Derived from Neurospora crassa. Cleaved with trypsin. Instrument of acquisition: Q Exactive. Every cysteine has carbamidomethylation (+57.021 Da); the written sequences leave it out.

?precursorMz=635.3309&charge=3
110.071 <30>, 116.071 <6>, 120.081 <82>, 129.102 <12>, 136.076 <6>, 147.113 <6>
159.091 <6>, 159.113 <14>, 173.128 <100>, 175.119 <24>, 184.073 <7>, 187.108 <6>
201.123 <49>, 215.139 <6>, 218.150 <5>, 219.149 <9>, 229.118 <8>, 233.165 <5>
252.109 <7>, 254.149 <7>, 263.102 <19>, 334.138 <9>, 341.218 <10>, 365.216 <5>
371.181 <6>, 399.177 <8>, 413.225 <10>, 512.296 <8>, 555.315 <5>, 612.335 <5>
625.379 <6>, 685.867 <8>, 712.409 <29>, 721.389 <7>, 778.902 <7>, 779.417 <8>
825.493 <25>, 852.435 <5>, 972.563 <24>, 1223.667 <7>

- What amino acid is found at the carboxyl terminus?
  Arginine [R].

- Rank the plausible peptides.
  SLFDAFGGHFISLVTHR (99%)

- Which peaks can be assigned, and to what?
  110.071 is imm H, 120.081 is imm F, 173.128 is a2, 175.119 is y1, 201.123 is b2, 252.109 is internal GGH, 263.102 is internal FD, 334.138 is internal FDA, 399.177 is internal FGGH, 413.225 is y3, 512.296 is y4, 555.315 is y9^2, 612.335 is y11^2, 625.379 is y5, 685.867 is y12^2, 712.409 is y6, 721.389 is y13^2, 778.902 is y14^2, 825.493 is y7, 852.435 is y15^2, 972.563 is y8, 1223.667 is y11